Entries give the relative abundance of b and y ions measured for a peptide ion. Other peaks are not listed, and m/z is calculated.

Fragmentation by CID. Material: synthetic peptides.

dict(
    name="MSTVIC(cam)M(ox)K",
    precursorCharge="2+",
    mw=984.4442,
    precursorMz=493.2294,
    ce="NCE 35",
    peak_list=[(219.080, 24, "b2"), (284.135, 70, "y4++"), (294.148, 4, "y2"), (320.127, 8, "b3"), (384.193, 14, "y6++"), (419.196, 20, "b4"), (427.709, 8, "y7++"), (454.179, 48, "y3"), (532.280, 14, "b5"), (567.263, 100, "y4"), (666.331, 38, "y5"), (767.379, 76, "y6"), (839.346, 4, "b7"), (854.411, 34, "y7")]
)

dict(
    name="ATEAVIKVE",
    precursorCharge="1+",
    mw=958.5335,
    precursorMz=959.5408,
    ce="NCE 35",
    peak_list=[(373.172, 3, "b4"), (375.224, 6, "y3"), (472.240, 13, "b5"), (488.308, 6, "y4"), (585.324, 16, "b6"), (587.376, 1, "y5"), (658.413, 4, "y6"), (713.419, 9, "b7"), (812.488, 100, "b8")]
)

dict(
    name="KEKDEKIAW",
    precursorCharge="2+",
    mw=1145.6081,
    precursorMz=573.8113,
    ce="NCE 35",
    peak_list=[(205.097, 15, "y1"), (258.145, 5, "b2"), (276.134, 21, "y2"), (379.706, 3, "b6++"), (386.240, 5, "b3"), (389.218, 2, "y3"), (436.248, 7, "b7++"), (445.243, 4, "y7++"), (471.766, 100, "b8++"), (501.267, 22, "b4"), (509.764, 10, "y8++"), (517.313, 6, "y4"), (630.309, 7, "b5"), (646.356, 16, "y5"), (758.404, 12, "b6"), (761.383, 10, "y6"), (871.488, 25, "b7"), (889.478, 21, "y7"), (942.525, 23, "b8"), (1018.520, 19, "y8")]
)

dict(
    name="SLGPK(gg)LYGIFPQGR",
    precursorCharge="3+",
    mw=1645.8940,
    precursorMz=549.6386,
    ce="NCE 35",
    peak_list=[(201.123, 9, "b2"), (229.130, 12, "y4++"), (232.140, 1, "y2"), (258.145, 4, "b3"), (302.664, 20, "y5++"), (355.713, 2, "b6++"), (359.206, 3, "y6++"), (360.199, 4, "y3"), (387.716, 6, "y7++"), (437.245, 6, "b7++"), (457.252, 80, "y4"), (465.756, 4, "b8++"), (469.248, 9, "y8++"), (522.298, 35, "b9++"), (525.790, 4, "y9++"), (595.832, 24, "b10++"), (597.336, 4, "b5"), (604.320, 32, "y5"), (644.358, 2, "b11++"), (646.859, 5, "y10++"), (695.385, 14, "y11++"), (708.388, 3, "b12++"), (710.420, 28, "b6"), (717.404, 4, "y6"), (723.896, 100, "y12++"), (736.898, 1, "b13++"), (774.426, 9, "y7"), (873.483, 6, "b7"), (930.504, 5, "b8"), (1043.588, 6, "b9"), (1190.657, 3, "b10")]
)

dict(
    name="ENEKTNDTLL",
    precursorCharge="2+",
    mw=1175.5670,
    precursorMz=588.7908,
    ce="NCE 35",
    peak_list=[(244.093, 2, "b2"), (245.186, 14, "y2"), (346.234, 4, "y3"), (358.664, 1, "b6++"), (373.135, 2, "b3"), (461.261, 2, "y4"), (466.701, 17, "b8++"), (467.248, 2, "y8++"), (501.230, 7, "b4"), (523.243, 100, "b9++"), (676.351, 5, "y6"), (716.321, 4, "b6"), (804.446, 7, "y7"), (831.348, 6, "b7"), (932.396, 22, "b8"), (933.489, 10, "y8"), (1045.480, 10, "b9")]
)

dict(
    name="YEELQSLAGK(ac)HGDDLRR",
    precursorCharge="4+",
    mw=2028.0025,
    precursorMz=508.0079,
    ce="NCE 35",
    peak_list=[(175.119, 2, "y1"), (222.656, 31, "y3++"), (225.458, 1, "y5+++"), (280.169, 5, "y4++"), (293.113, 27, "b2"), (366.193, 4, "y6++"), (389.539, 8, "y10+++"), (422.156, 8, "b3"), (427.234, 5, "y11+++"), (434.723, 5, "y7++"), (444.304, 1, "y3"), (456.244, 14, "y12+++"), (490.900, 2, "b13+++"), (498.931, 33, "y13+++"), (519.776, 2, "y8++"), (535.240, 5, "b4"), (536.625, 22, "y14+++"), (548.286, 30, "y9++"), (559.331, 1, "y4"), (579.639, 100, "y15+++"), (583.805, 34, "y10++"), (618.971, 2, "b16+++"), (622.654, 14, "y16+++"), (640.347, 12, "y11++"), (663.298, 3, "b5"), (683.863, 20, "y12++"), (735.847, 1, "b13++"), (747.892, 11, "y13++"), (750.330, 5, "b6"), (793.360, 25, "b14++"), (804.434, 2, "y14++"), (863.415, 2, "b7"), (868.438, 2, "y7")]
)

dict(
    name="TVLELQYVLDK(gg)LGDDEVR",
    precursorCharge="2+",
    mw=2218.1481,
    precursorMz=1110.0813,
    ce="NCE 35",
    peak_list=[(403.230, 13, "y3"), (443.250, 6, "b4"), (518.257, 33, "y4"), (556.334, 8, "b5"), (633.284, 21, "y5"), (637.323, 2, "y10++"), (684.393, 7, "b6"), (686.857, 3, "y11++"), (690.305, 100, "y6"), (765.432, 1, "b12++"), (768.389, 2, "y12++"), (803.389, 66, "y7"), (832.418, 3, "y13++"), (847.456, 21, "b7"), (888.960, 12, "y14++"), (946.524, 26, "b8"), (953.481, 6, "y15++"), (1010.023, 10, "y16++"), (1045.527, 68, "y8"), (1059.609, 13, "b9"), (1160.554, 71, "y9"), (1174.635, 12, "b10"), (1273.638, 83, "y10"), (1372.707, 50, "y11"), (1416.773, 11, "b11"), (1529.857, 16, "b12"), (1535.770, 49, "y12"), (1586.879, 4, "b13"), (1663.829, 14, "y13"), (1701.906, 10, "b14"), (1776.913, 5, "y14"), (1816.933, 4, "b15"), (1905.955, 1, "y15"), (1945.975, 2, "b16")]
)

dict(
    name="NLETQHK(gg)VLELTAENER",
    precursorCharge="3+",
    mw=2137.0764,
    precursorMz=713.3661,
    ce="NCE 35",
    peak_list=[(228.134, 8, "b2"), (304.162, 4, "y2"), (357.177, 10, "b3"), (360.170, 1, "y6++"), (416.712, 2, "y7++"), (418.204, 17, "y3"), (458.225, 3, "b4"), (481.233, 3, "y8++"), (483.244, 2, "b7++"), (532.778, 31, "b8++"), (537.775, 5, "y9++"), (547.247, 60, "y4"), (586.283, 4, "b5"), (587.309, 1, "y10++"), (589.320, 53, "b9++"), (618.284, 100, "y5"), (653.841, 44, "b10++"), (719.332, 45, "y6"), (723.342, 4, "b6"), (760.907, 51, "b12++"), (776.908, 4, "y12++"), (796.426, 32, "b13++"), (832.416, 42, "y7"), (840.937, 1, "y13++"), (860.947, 11, "b14++"), (891.461, 8, "y14++"), (917.968, 7, "b15++"), (955.982, 17, "y15++"), (961.458, 31, "y8"), (965.480, 3, "b7"), (982.490, 10, "b16++"), (1064.548, 11, "b8"), (1074.543, 19, "y9"), (1173.611, 1, "y10"), (1177.632, 5, "b9"), (1306.675, 2, "b10")]
)

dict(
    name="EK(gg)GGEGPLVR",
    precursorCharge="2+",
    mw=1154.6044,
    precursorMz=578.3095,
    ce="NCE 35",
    peak_list=[(175.119, 15, "y1"), (271.176, 2, "y5++"), (274.187, 12, "y2"), (335.698, 2, "y6++"), (372.188, 19, "b2"), (385.177, 2, "b7++"), (387.271, 3, "y3"), (392.719, 2, "y8++"), (429.209, 6, "b3"), (441.719, 3, "b8++"), (484.324, 21, "y4"), (486.231, 4, "b4"), (491.254, 5, "b9++"), (513.788, 14, "y9++"), (541.346, 100, "y5"), (615.273, 7, "b5"), (670.388, 11, "y6"), (672.295, 3, "b6"), (727.410, 18, "y7"), (769.348, 1, "b7"), (784.431, 82, "y8"), (882.432, 4, "b8"), (981.500, 7, "b9"), (1026.569, 4, "y9")]
)

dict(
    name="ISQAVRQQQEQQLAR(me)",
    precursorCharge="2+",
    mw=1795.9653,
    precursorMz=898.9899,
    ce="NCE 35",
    peak_list=[(260.172, 4, "y2"), (329.182, 7, "b3"), (373.256, 12, "y3"), (400.219, 14, "b4"), (499.287, 11, "b5"), (501.314, 17, "y4"), (520.286, 6, "b9++"), (571.799, 2, "y9++"), (584.807, 4, "b10++"), (629.373, 56, "y5"), (649.850, 19, "y10++"), (655.389, 38, "b6"), (699.384, 8, "y11++"), (712.866, 30, "b12++"), (734.903, 14, "y12++"), (758.416, 23, "y6"), (769.408, 14, "b13++"), (783.447, 28, "b7"), (798.932, 17, "y13++"), (804.926, 7, "b14++"), (842.448, 10, "y14++"), (886.474, 25, "y7"), (911.506, 25, "b8"), (1014.533, 33, "y8"), (1039.564, 36, "b9"), (1142.591, 80, "y9"), (1168.607, 100, "b10"), (1296.666, 24, "b11"), (1298.692, 1, "y10"), (1424.724, 15, "b12"), (1537.808, 16, "b13"), (1608.845, 78, "b14")]
)

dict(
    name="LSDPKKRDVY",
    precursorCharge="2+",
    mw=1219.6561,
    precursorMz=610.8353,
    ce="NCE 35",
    peak_list=[(281.150, 3, "y2"), (316.150, 2, "b3"), (413.203, 1, "b4"), (453.264, 100, "y7++"), (470.764, 11, "b8++"), (510.777, 6, "y8++"), (520.298, 23, "b9++"), (552.278, 5, "y4"), (554.293, 5, "y9++"), (669.393, 2, "b6"), (680.373, 9, "y5"), (808.468, 3, "y6"), (905.520, 11, "y7"), (940.521, 1, "b8")]
)